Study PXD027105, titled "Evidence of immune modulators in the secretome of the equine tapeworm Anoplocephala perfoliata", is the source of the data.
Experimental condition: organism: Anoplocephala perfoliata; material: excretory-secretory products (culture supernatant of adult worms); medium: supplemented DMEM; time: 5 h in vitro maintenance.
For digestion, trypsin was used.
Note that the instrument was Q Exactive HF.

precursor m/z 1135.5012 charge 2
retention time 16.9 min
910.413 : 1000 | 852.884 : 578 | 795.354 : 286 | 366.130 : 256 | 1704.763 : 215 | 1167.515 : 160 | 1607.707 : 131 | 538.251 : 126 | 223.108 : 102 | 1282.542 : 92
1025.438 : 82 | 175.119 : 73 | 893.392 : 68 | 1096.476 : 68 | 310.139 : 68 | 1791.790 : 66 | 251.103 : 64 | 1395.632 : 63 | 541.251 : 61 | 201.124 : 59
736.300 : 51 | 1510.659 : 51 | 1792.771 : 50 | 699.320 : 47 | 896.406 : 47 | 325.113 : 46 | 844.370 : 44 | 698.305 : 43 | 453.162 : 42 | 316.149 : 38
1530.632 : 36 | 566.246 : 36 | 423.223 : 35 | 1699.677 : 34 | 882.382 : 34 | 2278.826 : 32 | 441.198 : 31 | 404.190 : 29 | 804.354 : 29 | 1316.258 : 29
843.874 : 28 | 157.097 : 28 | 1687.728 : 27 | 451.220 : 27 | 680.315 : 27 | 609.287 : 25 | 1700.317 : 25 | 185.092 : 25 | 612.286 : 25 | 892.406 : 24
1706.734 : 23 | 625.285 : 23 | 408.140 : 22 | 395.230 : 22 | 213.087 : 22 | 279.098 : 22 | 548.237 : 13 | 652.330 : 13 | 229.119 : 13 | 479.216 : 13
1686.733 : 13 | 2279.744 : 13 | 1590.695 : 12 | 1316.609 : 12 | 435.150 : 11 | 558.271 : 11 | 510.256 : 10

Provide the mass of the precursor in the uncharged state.
The m/z less the proton mass (1.00728), all multiplied by 2, is 2268.988 Da.

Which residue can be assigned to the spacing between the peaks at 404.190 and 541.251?
Taking the difference yields 137.061, in agreement with histidine (H), residue mass 137.059.

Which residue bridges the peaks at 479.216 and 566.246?
Subtraction gives 87.030, which matches the residue mass of serine (S) (87.032).

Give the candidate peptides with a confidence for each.
SYDISPPDLDAADPNSAHNDR
Confidence: confident
Also possible: nothing close

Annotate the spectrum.
| m/z | ion |
|---|---|
| 157.097 | SP-CO internal |
| 175.119 | y1 |
| 185.092 | SP internal |
| 201.124 | IS internal |
| 213.087 | PD internal |
| 223.108 | a2 |
| 229.119 | DI internal |
| 251.103 | b2 |
| 279.098 | YD internal |
| 310.139 | PPD internal |
| 316.149 | DIS internal |
| 366.130 | b3 |
| 395.230 | ISPP internal |
| 404.190 | y3 |
| 423.223 | PPDL internal |
| 441.198 | PDLD internal |
| 451.220 | a4 |
| 479.216 | b4 |
| 538.251 | a5 |
| 541.251 | y4 |
| 548.237 | b5-H2O |
| 566.246 | b5 |
| 609.287 | PPDLDA internal |
| 612.286 | y5 |
| 699.320 | y6 |
| 795.354 | y7-H2O |
| 804.354 | y15(2+) |
| 843.874 | y16-H2O(2+) |
| 844.370 | y16-NH3(2+) |
| 852.884 | y16(2+) |
| 892.406 | y8-H2O |
| 893.392 | y8-NH3 |
| 896.406 | y17(2+) |
| 910.413 | y8 |
| 1025.438 | y9 |
| 1096.476 | y10 |
| 1167.515 | y11 |
| 1282.542 | y12 |
| 1395.632 | y13 |
| 1510.659 | y14 |
| 1590.695 | y15-NH3 |
| 1607.707 | y15 |
| 1686.733 | y16-H2O |
| 1687.728 | y16-NH3 |
| 1704.763 | y16 |
| 1791.790 | y17 |

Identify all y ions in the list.
y1, y3, y4, y5, y6, y8, y9, y10, y11, y12, y13, y14, y15, y16 and y17.